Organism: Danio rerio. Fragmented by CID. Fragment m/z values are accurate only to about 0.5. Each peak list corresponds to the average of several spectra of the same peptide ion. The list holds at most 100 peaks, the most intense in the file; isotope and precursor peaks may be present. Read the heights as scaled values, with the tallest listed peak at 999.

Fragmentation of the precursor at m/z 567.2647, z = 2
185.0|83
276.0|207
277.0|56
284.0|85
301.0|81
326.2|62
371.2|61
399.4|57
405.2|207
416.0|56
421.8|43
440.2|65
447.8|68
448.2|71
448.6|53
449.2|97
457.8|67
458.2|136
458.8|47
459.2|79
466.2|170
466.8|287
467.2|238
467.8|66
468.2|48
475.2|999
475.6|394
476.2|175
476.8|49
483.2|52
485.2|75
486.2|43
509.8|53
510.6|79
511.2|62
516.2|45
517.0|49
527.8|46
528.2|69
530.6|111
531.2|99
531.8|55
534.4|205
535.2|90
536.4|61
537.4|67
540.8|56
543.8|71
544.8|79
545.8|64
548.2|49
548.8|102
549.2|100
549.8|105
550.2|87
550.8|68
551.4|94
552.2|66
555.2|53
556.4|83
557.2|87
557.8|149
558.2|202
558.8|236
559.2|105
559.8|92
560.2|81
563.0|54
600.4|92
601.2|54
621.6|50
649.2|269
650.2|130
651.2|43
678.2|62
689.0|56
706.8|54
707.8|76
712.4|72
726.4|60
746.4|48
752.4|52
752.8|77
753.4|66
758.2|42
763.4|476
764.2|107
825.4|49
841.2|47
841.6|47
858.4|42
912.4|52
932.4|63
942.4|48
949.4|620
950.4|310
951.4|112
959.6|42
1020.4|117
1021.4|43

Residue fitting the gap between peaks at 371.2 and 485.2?
The two peaks differ by 114.0; this matches asparagine (N), residue mass 114.0.

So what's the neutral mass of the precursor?
1132.515 Da, from (m/z − 1.00728) × 2.

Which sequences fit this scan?
IAWNDEETR
Match probability: 0.99

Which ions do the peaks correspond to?
475.2 y7^2, 949.4 y7, 763.4 y6, 950.4 y7 M+1, 649.2 y5, 467.2 b4-18, 276.0 y2, 405.2 y3, 534.4 y4, 558.2 precursor-18^2, 650.2 y5 M+1, 1020.4 y8, 600.4 b5, 185.0 b2, 485.2 b4, 932.4 y7-17, 371.2 b3, 942.4 b8-17, 516.2 y4-18, 1021.4 y8 M+1, 858.4 b7